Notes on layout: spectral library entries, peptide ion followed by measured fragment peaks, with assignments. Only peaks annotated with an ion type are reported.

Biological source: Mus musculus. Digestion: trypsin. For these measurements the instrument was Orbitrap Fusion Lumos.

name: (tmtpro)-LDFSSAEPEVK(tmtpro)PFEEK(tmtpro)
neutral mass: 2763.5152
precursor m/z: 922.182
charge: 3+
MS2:
120.082   9 [imm(F)]; 227.103   11 [internal EP]; 305.216   62 [whole tag]; 418.299   27 [b1]; 451.323   31 [y1];
533.329   48 [b2]; 580.365   15 [y2]; 680.399   21 [b3]; 693.419   10 [y6^2]; 709.408   19 [y3];
767.437   14 [b4]; 836.452   12 [b5-H2O]; 854.459   26 [b5]; 856.007   16 [y9^2]; 856.491   15 [y4];
897.496   7 [b11-H2O^2]; 906.504   11 [b11^2]; 907.481   7 [b6-H2O]; 925.501   20 [b6]; 953.529   100 [y5];
1054.540   61 [b7]; 1280.647   12 [b9]; 1379.721   10 [b10]
Est. probability: 0.99

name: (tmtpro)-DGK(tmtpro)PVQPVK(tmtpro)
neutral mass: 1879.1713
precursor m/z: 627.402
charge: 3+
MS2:
305.216   56 [whole tag]; 420.244   29 [b1]; 451.322   61 [y1]; 455.287   26 [b3^2]; 553.349   14 [b5^2];
617.383   26 [b6^2]; 647.446   100 [y3]; 757.494   14 [y4-H2O]; 758.479   19 [y4-NH3]; 909.569   21 [b3];
971.631   19 [y6]
Est. probability: 0.99